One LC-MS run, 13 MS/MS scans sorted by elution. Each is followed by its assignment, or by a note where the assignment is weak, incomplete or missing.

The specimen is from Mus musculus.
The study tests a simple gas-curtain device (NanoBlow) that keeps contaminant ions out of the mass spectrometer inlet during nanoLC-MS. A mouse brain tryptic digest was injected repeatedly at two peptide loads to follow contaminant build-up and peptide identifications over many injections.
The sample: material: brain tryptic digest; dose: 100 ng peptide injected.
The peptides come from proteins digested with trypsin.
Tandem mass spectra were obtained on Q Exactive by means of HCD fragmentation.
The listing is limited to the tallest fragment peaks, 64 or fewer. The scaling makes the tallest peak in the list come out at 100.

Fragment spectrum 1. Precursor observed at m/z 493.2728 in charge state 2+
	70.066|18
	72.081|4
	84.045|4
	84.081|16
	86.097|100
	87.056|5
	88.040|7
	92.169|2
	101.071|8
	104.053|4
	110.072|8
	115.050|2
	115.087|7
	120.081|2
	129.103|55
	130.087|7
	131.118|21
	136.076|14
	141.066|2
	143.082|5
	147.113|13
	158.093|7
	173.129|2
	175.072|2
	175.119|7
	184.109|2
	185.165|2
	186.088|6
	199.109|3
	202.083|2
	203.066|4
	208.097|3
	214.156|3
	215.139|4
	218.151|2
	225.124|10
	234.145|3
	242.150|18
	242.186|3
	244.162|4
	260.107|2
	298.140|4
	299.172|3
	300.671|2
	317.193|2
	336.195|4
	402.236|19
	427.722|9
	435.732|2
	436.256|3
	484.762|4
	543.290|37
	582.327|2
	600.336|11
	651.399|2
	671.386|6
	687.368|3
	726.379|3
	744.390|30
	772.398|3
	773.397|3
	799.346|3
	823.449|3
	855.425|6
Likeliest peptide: IQGSPTPASK
Confidence in the match: secure
Chemical formula: C42H72N12O15
Theoretical neutral mass: 984.5240 Da
Species: Mus musculus
Measured neutral mass: 984.531 Da
Explained peaks:
ion	m/z
y1	147.113
y2	234.145
y4	402.236
y6	600.336
y6²⁺	300.671
y7	687.368
y8	744.390
b2	242.150
b3	299.172
y1-H2O	129.103
y1-NH3	130.087
y6-H2O	582.327
y8-H2O	726.379
y9-NH3	855.425
y9-H2O²⁺	427.722
b2-NH3	225.124
a2	214.156
internal-QG-CO	158.093
internal-QG	186.088
internal-PT	199.109
imm P	70.066
imm Q-NH3	84.045
imm K-NH3	84.081
imm L/I	86.097
imm Q	101.071

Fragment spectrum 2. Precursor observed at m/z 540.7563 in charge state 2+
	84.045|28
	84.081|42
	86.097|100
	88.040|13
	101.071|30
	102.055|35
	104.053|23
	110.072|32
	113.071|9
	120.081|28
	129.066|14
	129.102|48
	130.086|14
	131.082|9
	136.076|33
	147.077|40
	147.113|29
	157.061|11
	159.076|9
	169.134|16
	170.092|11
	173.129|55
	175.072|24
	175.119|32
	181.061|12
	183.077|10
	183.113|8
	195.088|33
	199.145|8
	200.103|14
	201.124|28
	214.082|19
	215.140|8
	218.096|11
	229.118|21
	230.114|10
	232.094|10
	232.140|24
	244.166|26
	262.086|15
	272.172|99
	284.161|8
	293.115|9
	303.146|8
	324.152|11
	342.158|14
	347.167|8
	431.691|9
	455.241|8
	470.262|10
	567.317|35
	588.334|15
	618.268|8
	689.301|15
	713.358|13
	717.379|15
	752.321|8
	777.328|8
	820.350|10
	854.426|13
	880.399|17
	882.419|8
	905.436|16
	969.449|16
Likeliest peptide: SSGMEAQLEK via the M+1 peak
Confidence in the match: favoured
Measured neutral mass: 1079.498 Da (M+1 peak)
Explained peaks:
ion	m/z
y1	147.113
y5	588.334
y6	717.379
y8	905.436
b2	175.072
b3	232.094
y1-H2O	129.102
y1-NH3	130.086
b2-H2O	157.061
b3-H2O	214.082
a2	147.077
imm E-H2O	84.045
imm K-NH3	84.081
imm L/I	86.097
imm Q	101.071
imm E	102.055
imm M	104.053

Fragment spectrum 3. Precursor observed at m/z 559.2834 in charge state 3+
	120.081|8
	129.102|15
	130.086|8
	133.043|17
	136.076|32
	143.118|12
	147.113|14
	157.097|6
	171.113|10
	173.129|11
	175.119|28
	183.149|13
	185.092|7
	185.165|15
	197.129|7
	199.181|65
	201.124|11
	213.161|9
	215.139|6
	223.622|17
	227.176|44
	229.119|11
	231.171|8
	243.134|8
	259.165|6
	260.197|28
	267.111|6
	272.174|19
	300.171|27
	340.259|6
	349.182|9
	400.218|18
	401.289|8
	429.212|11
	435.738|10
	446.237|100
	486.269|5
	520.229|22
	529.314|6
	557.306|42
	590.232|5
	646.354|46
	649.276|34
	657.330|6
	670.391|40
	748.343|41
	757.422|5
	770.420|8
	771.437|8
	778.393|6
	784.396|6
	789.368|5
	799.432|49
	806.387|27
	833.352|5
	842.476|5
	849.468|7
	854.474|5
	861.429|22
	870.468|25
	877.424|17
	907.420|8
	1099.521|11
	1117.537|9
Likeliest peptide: RVETALEAC(cam)SLPSSR
Confidence in the match: probable
Chemical formula: C68H118N22O25S
Theoretical neutral mass: 1674.8359 Da
Species: Mus musculus
Measured neutral mass: 1674.828 Da
Explained peaks:
ion	m/z
y1	175.119
y3	349.182
y4	446.237
y4²⁺	223.622
y6	646.354
y7	806.387
y8	877.424
b4	486.269
b5	557.306
b6	670.391
b7	799.432
b7²⁺	400.218
b8	870.468
b8²⁺	435.738
b10	1117.537
y4-NH3	429.212
b2-NH3²⁺	120.081
b10-H2O	1099.521
a5	529.314
a7	771.437
a8	842.476
internal-PS-CO	157.097
internal-SL-CO	173.129
internal-PS	185.092
internal-SL	201.124
internal-LE-CO	215.139
internal-VE	229.119
internal-LE	243.134
imm C(cam)	133.043

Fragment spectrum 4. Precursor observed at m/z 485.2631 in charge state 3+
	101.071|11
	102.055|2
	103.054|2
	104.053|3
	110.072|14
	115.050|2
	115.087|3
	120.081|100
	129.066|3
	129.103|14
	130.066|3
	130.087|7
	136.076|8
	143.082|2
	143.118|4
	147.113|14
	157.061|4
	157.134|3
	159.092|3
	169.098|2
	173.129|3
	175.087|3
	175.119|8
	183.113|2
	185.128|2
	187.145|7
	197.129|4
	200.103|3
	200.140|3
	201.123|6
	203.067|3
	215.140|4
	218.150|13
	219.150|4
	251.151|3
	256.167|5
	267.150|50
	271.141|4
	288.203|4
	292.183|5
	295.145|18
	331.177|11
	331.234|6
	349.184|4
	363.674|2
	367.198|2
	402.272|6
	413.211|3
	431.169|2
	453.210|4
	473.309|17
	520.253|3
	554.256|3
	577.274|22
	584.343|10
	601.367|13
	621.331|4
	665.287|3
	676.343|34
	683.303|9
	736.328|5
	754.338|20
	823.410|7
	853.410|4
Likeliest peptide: SDIHTEAVQAALAK
Confidence in the match: secure
Chemical formula: C62H104N18O22
Theoretical neutral mass: 1452.7573 Da
Species: Mus musculus
Measured neutral mass: 1452.767 Da
Explained peaks:
ion	m/z
y1	147.113
y2	218.150
y3	331.234
y4	402.272
y5	473.309
y6	601.367
b2	203.067
b4	453.210
b5	554.256
b6	683.303
b7	754.338
b8	853.410
y1-H2O	129.103
y1-NH3	130.087
y2-H2O	200.140
y2-NH3	201.123
y6-NH3	584.343
b6-H2O	665.287
b7-H2O	736.328
internal-AAL	256.167
internal-QAA	271.141
imm Q	101.071
imm E	102.055
imm H	110.072

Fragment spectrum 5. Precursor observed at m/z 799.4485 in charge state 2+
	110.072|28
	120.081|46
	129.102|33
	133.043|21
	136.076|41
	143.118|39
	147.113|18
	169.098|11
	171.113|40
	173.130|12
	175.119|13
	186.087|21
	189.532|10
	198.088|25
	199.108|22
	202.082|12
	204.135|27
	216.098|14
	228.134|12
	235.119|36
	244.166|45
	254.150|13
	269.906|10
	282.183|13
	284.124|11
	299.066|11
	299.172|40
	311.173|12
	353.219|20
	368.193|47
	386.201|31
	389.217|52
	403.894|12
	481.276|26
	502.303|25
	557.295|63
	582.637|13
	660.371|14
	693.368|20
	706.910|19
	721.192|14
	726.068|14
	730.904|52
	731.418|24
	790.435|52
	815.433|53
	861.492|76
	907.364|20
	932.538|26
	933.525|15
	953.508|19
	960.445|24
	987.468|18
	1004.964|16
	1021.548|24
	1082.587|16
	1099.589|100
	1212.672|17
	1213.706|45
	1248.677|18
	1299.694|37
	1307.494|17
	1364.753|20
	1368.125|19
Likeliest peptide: AVQSIGNLGQQLGQGK
Confidence in the match: probable
Chemical formula: C67H116N22O23
Theoretical neutral mass: 1596.8584 Da
Species: Mus musculus
Measured neutral mass: 1596.882 Da
Explained peaks:
ion	m/z
y1	147.113
y2	204.135
y4	389.217
y5	502.303
y8	815.433
y11	1099.589
y12	1212.672
y13	1299.694
b2	171.113
b3	299.172
b4	386.201
y1-H2O	129.102
b4-H2O	368.193
b5-H2O	481.276
b13-H2O	1248.677
a2	143.118
prec-H2O²⁺	790.435

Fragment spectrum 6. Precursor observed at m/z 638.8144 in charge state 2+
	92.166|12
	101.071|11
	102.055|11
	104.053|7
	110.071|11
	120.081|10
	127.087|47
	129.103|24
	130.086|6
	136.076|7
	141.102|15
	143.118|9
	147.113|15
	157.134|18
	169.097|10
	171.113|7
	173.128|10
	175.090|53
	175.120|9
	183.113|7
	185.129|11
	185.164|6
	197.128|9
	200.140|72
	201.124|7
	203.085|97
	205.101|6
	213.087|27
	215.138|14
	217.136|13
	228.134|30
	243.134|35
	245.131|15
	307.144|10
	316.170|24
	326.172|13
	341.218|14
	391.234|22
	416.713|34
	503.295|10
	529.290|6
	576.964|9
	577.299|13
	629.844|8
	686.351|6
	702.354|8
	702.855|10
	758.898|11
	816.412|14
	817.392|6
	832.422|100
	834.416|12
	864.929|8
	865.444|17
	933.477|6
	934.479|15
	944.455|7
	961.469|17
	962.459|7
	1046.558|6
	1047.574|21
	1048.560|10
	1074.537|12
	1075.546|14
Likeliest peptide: AMLEPENTPFK
Confidence in the match: secure
Chemical formula: C57H89N13O18S
Theoretical neutral mass: 1275.6169 Da
Species: Mus musculus
Measured neutral mass: 1275.614 Da
Explained peaks:
ion	m/z
y1	147.113
y3	391.234
y7	832.422
y7²⁺	416.713
y8	961.469
y9	1074.537
b2	203.085
b3	316.170
y1-H2O	129.103
y1-NH3	130.086
a2	175.090
imm E	102.055
imm M	104.053
imm F	120.081
y9 13C	1075.546

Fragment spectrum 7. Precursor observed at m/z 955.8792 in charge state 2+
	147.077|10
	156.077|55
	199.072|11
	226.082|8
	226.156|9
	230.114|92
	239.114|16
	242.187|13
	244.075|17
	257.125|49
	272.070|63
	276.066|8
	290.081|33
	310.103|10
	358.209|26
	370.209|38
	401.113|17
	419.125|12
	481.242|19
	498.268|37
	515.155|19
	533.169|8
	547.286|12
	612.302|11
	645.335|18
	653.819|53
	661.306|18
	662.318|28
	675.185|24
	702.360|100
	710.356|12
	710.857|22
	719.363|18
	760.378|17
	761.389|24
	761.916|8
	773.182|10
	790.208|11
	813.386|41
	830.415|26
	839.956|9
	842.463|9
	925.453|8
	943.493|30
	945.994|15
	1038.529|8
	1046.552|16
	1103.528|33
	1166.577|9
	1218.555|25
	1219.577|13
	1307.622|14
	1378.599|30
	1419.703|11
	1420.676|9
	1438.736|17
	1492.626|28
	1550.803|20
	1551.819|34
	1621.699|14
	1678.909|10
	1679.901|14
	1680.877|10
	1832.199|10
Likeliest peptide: C(cam)EEEEEKEQEEEGEK
Confidence in the match: uncertain
Measured neutral mass: 1909.744 Da
Explained peaks:
ion	m/z
y12	1492.626
y13	1621.699
b2	290.081
b3	419.125
b2-H2O	272.070
b3-H2O	401.113

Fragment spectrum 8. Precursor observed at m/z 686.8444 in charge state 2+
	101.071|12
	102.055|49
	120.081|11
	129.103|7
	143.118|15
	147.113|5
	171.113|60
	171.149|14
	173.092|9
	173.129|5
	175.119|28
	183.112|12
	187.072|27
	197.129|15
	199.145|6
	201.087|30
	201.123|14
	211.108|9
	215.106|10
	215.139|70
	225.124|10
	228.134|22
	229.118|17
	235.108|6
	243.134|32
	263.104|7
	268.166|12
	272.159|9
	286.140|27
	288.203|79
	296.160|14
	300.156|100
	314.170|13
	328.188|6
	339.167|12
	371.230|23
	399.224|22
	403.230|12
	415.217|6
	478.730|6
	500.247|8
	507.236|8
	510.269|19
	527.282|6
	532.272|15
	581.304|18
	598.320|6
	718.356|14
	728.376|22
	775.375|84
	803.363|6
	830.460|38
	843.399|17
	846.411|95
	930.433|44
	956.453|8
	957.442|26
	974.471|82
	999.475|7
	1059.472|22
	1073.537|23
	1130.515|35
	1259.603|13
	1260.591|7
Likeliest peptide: LGEVQAGWEDLR
Confidence in the match: secure
Chemical formula: C60H93N17O20
Theoretical neutral mass: 1371.6783 Da
Species: Mus musculus
Measured neutral mass: 1371.674 Da
Explained peaks:
ion	m/z
y1	175.119
y2	288.203
y3	403.230
y4	532.272
y5	718.356
y6	775.375
y7	846.411
y8	974.471
y9	1073.537
y11	1259.603
b2	171.113
b3	300.156
b4	399.224
b5	527.282
b6	598.320
y8-H2O	956.453
y8-NH3	957.442
y8-H2O²⁺	478.730
a2	143.118
a3	272.159
a4	371.230
internal-GE	187.072
internal-EV-CO	201.123
internal-EV-H2O	211.108
internal-VQ	228.134
internal-EV	229.118
internal-GEV	286.140
imm Q	101.071
imm E	102.055

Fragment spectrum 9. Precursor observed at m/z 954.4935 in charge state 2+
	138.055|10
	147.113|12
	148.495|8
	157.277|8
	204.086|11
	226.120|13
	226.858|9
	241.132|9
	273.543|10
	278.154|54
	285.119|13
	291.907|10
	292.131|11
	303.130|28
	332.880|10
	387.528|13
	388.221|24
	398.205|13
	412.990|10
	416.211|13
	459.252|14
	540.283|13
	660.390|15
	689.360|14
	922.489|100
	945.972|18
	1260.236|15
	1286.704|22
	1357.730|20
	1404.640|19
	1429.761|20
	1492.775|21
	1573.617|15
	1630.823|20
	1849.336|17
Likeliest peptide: SGTGIAAM(ox)SVMRPELIMK
Confidence in the match: uncertain
Also possible: SGTGIAAMSVM(ox)RPELIMK, outside chance
Species: Mus musculus
Measured neutral mass: 1906.972 Da
Explained peaks under the best match:
ion	m/z
y1	147.113
y2	278.154
y13	1492.775
b4	303.130
b5	416.211
b14	1404.640
b16	1630.823
y12-CH4SO	1357.730
b4-H2O	285.119
b5-H2O	398.205
b7-H2O	540.283
a5	388.221
prec-CH4SO²⁺	922.489
prec-NH3²⁺	945.972

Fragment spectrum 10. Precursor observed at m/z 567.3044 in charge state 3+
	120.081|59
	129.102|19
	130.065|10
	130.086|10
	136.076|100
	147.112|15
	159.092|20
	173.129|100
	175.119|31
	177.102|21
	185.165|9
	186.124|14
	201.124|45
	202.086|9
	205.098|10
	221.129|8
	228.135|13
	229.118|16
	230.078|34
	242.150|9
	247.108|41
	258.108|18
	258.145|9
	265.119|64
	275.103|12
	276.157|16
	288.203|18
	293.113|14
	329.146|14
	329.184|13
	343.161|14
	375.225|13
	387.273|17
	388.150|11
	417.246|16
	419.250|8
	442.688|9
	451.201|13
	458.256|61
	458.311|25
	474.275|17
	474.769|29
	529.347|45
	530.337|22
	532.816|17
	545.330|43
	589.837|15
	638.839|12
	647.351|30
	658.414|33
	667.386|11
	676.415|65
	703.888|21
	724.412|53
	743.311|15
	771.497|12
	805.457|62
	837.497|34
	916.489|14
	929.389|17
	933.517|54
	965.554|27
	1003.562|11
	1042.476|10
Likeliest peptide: YGEGHQAWIIGIVEK
Confidence in the match: secure
Chemical formula: C79H118N20O22
Theoretical neutral mass: 1698.8730 Da
Species: Mus musculus
Measured neutral mass: 1698.891 Da
Explained peaks:
ion	m/z
y1	147.112
y2	276.157
y3	375.225
y5	545.330
y6	658.414
y7	771.497
b7	743.311
b8	929.389
b9	1042.476
y1-H2O	129.102
y1-NH3	130.086
y2-H2O	258.145
imm Y	136.076
imm W	159.092
Probably mixed in: SLQEFAAVLR (2+), giving y1 175.119, b2 201.124, y2 288.203, b3 329.184, y3 387.273, y4 458.311, y5 529.347, y6 676.415, y7 805.457, y8 933.517

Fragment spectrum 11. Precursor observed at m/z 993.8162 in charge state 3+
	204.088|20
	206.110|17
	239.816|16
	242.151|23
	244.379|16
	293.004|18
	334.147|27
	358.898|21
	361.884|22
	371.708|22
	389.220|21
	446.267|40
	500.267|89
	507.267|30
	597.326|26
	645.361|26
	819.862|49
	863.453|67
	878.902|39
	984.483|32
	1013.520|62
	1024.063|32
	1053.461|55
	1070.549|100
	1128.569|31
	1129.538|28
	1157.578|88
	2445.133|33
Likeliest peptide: MTTFQDSELSGELQAALSGPAEAGAAAVEK
Confidence in the match: probable
Chemical formula: C126H203N33O48S
Theoretical neutral mass: 2978.4179 Da
Species: Mus musculus
Measured neutral mass: 2978.427 Da
Explained peaks:
ion	m/z
y4	446.267
y7	645.361
y11	1013.520
y11²⁺	507.267
y12	1070.549
y13	1157.578
y24²⁺	1128.569
b3	334.147
b9	1053.461
y5-NH3	500.267
b25-H2O	2445.133
internal-LQ	242.151

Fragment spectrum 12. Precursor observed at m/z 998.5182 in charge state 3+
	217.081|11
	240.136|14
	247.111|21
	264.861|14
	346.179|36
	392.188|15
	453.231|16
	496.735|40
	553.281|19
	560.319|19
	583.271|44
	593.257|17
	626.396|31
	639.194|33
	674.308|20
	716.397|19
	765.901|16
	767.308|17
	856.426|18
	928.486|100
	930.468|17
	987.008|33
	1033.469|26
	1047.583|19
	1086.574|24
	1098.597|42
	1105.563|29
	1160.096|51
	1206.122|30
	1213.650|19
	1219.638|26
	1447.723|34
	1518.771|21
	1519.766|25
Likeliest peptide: VPEEQPPNTLIGSLAADYGLPDVGHLYK
Confidence in the match: probable
Chemical formula: C136H209N33O43
Theoretical neutral mass: 2992.5182 Da
Species: Mus musculus
Measured neutral mass: 2992.533 Da
Explained peaks:
ion	m/z
y4	560.319
y6	716.397
y8	928.486
y10	1098.597
y13	1447.723
y14	1518.771
y23²⁺	1206.122
b5	583.271
b10	1105.563
y14 13C	1519.766

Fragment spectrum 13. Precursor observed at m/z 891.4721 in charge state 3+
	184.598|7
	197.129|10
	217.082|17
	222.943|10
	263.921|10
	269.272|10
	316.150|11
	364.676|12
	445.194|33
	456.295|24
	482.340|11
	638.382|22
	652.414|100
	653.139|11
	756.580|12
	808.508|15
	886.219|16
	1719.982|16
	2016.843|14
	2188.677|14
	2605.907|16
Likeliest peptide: SEVEIPATVTAFVFEEDGVPVPALR
Confidence in the match: probable
Chemical formula: C122H190N28O39
Theoretical neutral mass: 2671.3745 Da
Species: Mus musculus
Measured neutral mass: 2671.394 Da
Explained peaks:
ion	m/z
y4	456.295
y6	652.414
y8	808.508
b2	217.082
b3	316.150
b4	445.194
internal-VP	197.129